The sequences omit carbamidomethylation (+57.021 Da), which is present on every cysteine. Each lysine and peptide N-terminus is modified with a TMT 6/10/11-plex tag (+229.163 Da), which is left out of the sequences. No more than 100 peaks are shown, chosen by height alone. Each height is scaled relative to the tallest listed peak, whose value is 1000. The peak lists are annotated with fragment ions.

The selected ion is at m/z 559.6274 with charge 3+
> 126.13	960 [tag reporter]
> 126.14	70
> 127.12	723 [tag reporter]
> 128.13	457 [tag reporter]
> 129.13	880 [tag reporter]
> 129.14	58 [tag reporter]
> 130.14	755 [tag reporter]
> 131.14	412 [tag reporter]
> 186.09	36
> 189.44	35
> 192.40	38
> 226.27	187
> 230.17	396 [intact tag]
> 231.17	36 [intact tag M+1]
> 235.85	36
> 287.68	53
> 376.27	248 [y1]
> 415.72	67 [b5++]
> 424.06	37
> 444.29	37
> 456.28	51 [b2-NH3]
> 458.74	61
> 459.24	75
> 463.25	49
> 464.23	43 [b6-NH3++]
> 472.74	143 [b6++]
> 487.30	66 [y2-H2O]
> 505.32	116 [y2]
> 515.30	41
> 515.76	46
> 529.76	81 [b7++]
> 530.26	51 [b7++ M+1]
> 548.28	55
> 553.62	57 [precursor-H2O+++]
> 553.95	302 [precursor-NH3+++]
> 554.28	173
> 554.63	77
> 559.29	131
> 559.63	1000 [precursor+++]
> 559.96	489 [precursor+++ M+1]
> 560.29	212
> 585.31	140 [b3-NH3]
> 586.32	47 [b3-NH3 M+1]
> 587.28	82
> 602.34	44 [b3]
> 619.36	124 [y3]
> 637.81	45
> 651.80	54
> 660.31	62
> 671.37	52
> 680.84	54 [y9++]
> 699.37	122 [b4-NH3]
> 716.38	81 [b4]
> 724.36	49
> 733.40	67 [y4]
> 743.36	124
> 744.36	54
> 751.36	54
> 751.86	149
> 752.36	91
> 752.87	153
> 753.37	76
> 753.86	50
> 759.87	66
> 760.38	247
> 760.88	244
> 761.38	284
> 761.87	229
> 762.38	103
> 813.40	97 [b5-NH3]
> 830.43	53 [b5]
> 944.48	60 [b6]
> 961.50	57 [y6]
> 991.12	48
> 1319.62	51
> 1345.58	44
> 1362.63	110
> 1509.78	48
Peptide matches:
1) SRENNNNNEK | almost certain, 99%
Modified residues: only the fixed ones
Formula: C61[13C]8H115N21[15N]2O25
Calculated monoisotopic mass: 1675.8644 Da
Intensity explained: 67%
Backbone bonds with an ion: 8 of 9
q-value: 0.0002
Organism: Homo sapiens
Observed mass: 1675.860 Da
Order not shown by the fragments: R2-E3

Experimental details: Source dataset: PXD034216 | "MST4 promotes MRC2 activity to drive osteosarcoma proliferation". This sample is of Homo sapiens origin. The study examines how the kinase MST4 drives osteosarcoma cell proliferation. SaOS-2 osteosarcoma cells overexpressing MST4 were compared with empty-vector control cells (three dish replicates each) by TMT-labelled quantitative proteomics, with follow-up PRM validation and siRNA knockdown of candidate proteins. Enzyme: trypsin. Data were collected with HCD fragmentation on Orbitrap Fusion.